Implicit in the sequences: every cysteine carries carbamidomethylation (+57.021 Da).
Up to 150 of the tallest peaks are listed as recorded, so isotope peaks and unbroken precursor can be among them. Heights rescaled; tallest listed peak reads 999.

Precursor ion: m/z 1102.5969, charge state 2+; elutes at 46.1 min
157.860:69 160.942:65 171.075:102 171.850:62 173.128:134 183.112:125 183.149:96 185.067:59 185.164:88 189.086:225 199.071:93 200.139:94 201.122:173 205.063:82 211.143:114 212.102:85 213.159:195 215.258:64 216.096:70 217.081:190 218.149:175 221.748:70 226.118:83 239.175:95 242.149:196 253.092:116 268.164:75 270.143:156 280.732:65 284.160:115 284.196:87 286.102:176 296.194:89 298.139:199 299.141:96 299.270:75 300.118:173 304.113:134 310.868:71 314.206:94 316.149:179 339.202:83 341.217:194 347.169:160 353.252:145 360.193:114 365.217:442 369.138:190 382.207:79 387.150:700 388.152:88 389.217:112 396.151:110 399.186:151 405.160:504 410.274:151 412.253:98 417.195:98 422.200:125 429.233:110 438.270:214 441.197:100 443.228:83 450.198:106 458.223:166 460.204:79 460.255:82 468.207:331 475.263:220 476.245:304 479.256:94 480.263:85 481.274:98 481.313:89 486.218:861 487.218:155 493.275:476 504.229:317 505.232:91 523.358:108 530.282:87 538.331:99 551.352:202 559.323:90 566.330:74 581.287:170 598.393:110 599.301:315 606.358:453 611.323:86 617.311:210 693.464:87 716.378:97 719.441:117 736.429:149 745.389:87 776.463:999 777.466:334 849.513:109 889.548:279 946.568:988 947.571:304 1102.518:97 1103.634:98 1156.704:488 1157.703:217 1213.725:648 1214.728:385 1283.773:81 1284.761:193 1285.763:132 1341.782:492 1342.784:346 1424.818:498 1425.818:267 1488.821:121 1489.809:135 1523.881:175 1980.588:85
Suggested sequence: STDTVLVM[Oxidation]GAGPIGIGLIQFAK [almost certain]
Modifications: oxidation on M8; Share of listed intensity explained: 75%; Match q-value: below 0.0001; Observed mass: 2203.179 Da; Residues whose order the peaks leave open: S1-T2, P12-I13, A21-K22
Marked peaks:
| m/z | ion |
|---|---|
| 218.149 | y2 |
| 365.217 | y3 |
| 493.275 | y4 |
| 606.358 | y5 |
| 719.441 | y6 |
| 776.463 | y7 |
| 889.548 | y8 |
| 946.568 | y9 |
| 1156.704 | y11 |
| 1213.725 | y12 |
| 1284.761 | y13 |
| 1341.782 | y14 |
| 1488.821 | y15 |
| 189.086 | b2 |
| 304.113 | b3 |
| 405.160 | b4 |
| 504.229 | b5 |
| 617.311 | b6 |
| 716.378 | b7 |
| 200.139 | y2-H2O |
| 201.122 | y2-NH3 |
| 475.263 | y4-H2O |
| 476.245 | y4-NH3 |
| 1424.818 | y15-CH4SO |
| 1523.881 | y16-CH4SO |
| 171.075 | b2-H2O |
| 286.102 | b3-H2O |
| 387.150 | b4-H2O |
| 486.218 | b5-H2O |
| 599.301 | b6-H2O |
| 183.149 | internal PI-CO |
| 185.164 | internal VL-CO |
| 199.071 | internal TD-H2O |
| 205.063 | internal M[Oxidation]G |
| 211.143 | internal PI |
| 213.159 | internal VL |
| 217.081 | internal TD |
| 226.118 | internal AGP |
| 242.149 | internal IQ |
| 268.164 | internal GPI |
| 284.196 | internal IGI |
| 296.194 | internal TVL-H2O |
| 298.139 | internal DTV-H2O |
| 314.206 | internal TVL |
| 316.149 | internal DTV |
| 339.202 | internal AGPI |
| 341.217 | internal IGIG |
| 347.169 | internal QFA |
| 360.193 | internal LVM[Oxidation] |
| 389.217 | internal IQF |
| 412.253 | internal GLIQ |
| 417.195 | internal TDTV |
| 429.233 | internal DTVL |
| 438.270 | internal PIGIG |
| 460.255 | internal IQFA |
| 551.352 | internal PIGIGL |
| 299.141 | internal DTV-H2O+i |
| 388.152 | b4-H2O+i |
| 487.218 | b5-H2O+i |
| 505.232 | b5+i |
| 777.466 | y7+i |
| 947.571 | y9+i |
| 1157.703 | y11+i |
| 1214.728 | y12+i |
| 1285.763 | y13+i |
| 1342.784 | y14+i |
| 1425.818 | y15-CH4SO+i |

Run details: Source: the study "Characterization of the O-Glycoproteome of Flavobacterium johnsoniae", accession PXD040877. The sample was taken from Flavobacterium johnsoniae UW101. Sample conditions: strain: UW101; material: soluble fraction; extract: SDS-PAGE gel bands, trypsin digest. Protein cleavage by trypsin. Acquisition instrument: Orbitrap Fusion Lumos.